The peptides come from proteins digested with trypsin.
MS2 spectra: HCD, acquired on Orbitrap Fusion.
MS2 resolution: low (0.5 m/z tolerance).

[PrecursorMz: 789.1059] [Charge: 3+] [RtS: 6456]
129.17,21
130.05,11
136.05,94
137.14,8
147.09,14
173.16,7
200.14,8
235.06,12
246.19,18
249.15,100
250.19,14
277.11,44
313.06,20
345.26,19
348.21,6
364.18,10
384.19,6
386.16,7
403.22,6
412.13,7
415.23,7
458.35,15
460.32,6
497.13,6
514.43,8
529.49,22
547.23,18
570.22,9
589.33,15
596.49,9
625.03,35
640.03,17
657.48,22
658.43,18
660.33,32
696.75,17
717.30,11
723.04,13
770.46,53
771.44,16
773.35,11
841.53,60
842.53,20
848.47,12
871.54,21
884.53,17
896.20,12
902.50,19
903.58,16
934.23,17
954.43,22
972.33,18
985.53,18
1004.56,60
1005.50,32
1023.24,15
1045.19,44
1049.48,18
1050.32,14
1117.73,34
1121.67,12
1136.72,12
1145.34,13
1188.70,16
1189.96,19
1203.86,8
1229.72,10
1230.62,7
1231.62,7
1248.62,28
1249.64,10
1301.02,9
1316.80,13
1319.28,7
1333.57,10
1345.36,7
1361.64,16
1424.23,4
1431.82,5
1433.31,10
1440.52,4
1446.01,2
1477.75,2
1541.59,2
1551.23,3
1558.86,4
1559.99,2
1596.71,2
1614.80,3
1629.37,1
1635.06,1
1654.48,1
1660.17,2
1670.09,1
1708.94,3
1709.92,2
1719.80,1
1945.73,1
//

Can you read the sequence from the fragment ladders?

At charge 3+, a precursor m/z of 789.1059 gives a neutral mass of 2364.296 Da.

In the y series, reading runs from the C-terminus and begins at water plus a proton (19.018):
y1 147.09: +128.07 = K/Q
y2 246.19: +99.10 = V
y3 345.26: +99.07 = V
y4 458.35: +113.09 = L/I
y5 529.49: +71.14 = A
y6 657.48: +127.99 = K/Q
y7 770.46: +112.98 = L/I
y8 841.53: +71.07 = A
y9 1004.56: +163.03 = Y
y10 1117.73: +113.17 = L/I
y11 1188.70: +70.97 = A
y12 1316.80: +128.10 = K/Q
y14 1558.86: +242.06 = a gap, perhaps E + L/I, or K/Q + N
From the final y ion to the full peptide (MH+): 806.44 = a stretch that the mass alone does not identify

The b-ion series, read from the N-terminus, with a start of 1.007 (one proton):
b2 277.11: +276.10 = a gap, perhaps E + F, or E + M(+15.99), or L/I + Y
b3 364.18: +87.07 = S
b(n) 1049.48: +685.30 = a stretch that the mass alone does not identify
b(n) 1248.62: +199.14 = a gap, perhaps A + K/Q
b(n) 1361.64: +113.02 = L/I
b(n) 1708.94: +347.30 = a stretch that the mass alone does not identify

Across the two ladders, b 364.18 to the complement of y 1558.86: 443.27 = a stretch that the mass alone does not identify

Combined: (276.10 Da)S(443.27 Da)(242.06 Da)(K/Q)ALYAL(K/Q)ALVV(K/Q). These steps give only the mass of each gap. L stands for leucine or isoleucine, which have the same mass.

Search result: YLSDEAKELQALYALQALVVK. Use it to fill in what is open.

YL accounts for the 276.10 gap (calc. 276.147).
DEAK accounts for the 443.27 gap (calc. 443.202).
EL accounts for the 242.06 gap (calc. 242.127).
The peptide's calculated mass is 2364.294 Da.

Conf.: 99%
Assignments: y_1-H2O 129.17 | Imm-Y 136.05 | y_1 147.09 | y_3(2+) 173.16 | y_2 246.19 | a_2 249.15 | b_2 277.11 | y_3 345.26 | b_3 364.18 | y_4 458.35 | y_5 529.49 | b_10(2+) 589.33 | b_11(2+) 625.03 | y_6 657.48 | y_7 770.46 | y_7 13C 771.44 | y_8 841.53 | y_8 13C 842.53 | b_17(2+) 954.43 | y_9 1004.56 | y_9 13C 1005.50 | y_19(2+) 1045.19 | b_9 1049.48 | b_9 13C 1050.32 | y_10 1117.73 | y_11 1188.70 | b_11-NH3 1231.62 | b_11 1248.62 | b_11 13C 1249.64 | y_12 1316.80 | b_12 1361.64 | y_14 1558.86 | y_14 13C 1559.99 | b_15 1708.94 | b_15 13C 1709.92